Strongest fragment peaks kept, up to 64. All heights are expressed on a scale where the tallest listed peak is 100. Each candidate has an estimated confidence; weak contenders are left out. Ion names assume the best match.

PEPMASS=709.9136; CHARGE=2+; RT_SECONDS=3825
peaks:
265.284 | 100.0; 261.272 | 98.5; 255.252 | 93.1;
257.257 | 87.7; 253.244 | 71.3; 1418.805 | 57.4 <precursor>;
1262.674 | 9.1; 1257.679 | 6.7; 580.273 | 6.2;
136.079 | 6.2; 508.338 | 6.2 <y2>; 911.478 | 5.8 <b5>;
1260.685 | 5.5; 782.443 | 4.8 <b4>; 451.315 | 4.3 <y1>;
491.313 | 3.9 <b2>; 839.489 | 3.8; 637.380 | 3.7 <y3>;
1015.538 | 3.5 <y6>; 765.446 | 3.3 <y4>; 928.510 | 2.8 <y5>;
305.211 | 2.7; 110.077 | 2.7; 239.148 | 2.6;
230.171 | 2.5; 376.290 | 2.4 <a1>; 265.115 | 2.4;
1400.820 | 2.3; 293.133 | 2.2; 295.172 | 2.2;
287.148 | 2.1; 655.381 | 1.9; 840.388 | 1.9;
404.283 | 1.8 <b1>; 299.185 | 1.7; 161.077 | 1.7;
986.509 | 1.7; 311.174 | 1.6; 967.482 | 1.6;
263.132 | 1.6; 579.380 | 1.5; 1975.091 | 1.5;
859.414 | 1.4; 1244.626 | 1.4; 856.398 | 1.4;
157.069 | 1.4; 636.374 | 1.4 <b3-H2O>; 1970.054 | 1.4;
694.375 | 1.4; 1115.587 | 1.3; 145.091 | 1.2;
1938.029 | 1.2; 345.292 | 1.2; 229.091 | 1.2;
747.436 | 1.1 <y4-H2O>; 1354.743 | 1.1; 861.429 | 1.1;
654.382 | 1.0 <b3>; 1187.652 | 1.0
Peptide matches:
* [TMTpro]-VSYQEGK[TMTpro] - very likely
Chemical formula: C51[13C]14H105N11[15N]4O19
Calculated mass: 1417.8062 Da
Share of listed intensity explained: 16%
Bond coverage: 6 of 6
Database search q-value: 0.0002
Precursor neutral mass: 1417.813 Da

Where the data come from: The sample was taken from Cricetulus griseus. Conditions of this sample: run type: fraction series; strain: CHO-K1 GS; material: cells; extract: tryptic peptides, high pH reversed-phase fraction; fraction: fraction 2. Digestion of the proteins employed trypsin. Acquisition was done on timsTOF Pro.